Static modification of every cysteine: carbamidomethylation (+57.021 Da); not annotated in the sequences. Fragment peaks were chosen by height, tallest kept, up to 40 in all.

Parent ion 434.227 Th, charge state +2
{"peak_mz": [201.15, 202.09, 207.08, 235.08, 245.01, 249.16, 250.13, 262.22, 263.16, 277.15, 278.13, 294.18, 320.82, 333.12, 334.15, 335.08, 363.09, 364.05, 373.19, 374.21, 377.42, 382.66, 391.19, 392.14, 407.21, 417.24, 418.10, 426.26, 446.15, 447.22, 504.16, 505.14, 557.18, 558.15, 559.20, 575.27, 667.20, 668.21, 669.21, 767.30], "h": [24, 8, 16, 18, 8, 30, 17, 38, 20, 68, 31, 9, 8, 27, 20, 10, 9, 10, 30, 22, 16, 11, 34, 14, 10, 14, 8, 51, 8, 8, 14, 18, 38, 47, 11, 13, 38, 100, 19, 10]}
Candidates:
  TVYIEDK (0.90)
Modifications: none | Elemental formula: C39H62N8O14 | Monoisotopic mass: 866.4385 Da | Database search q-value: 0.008 | Protein: Assimilatory nitrite reductase [NAD(P)H] small subunit (nasE, P42436) | Position in protein: 24-30 | Taxon: Bacillus subtilis | Precursor neutral mass: 866.439 Da | Residues the ladder does not order: T1-V2, D6-K7
Matched peaks: 201.15 b2 | 245.01 y2-NH3 | 262.22 y2 | 364.05 b3 | 391.19 y3 | 504.16 y4 | 667.20 y5

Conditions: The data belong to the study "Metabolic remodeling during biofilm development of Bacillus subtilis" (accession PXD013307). The sample analysed here came from Bacillus subtilis subsp. subtilis NCIB 3610 = ATCC 6051 = DSM 10. Sample conditions: strain: NCIB 3610; material: pellicle biofilm cells; time: 28 h. Digestion: trypsin. Fragmentation technique: HCD. Low-resolution MS/MS; allow 0.5 m/z on fragment masses.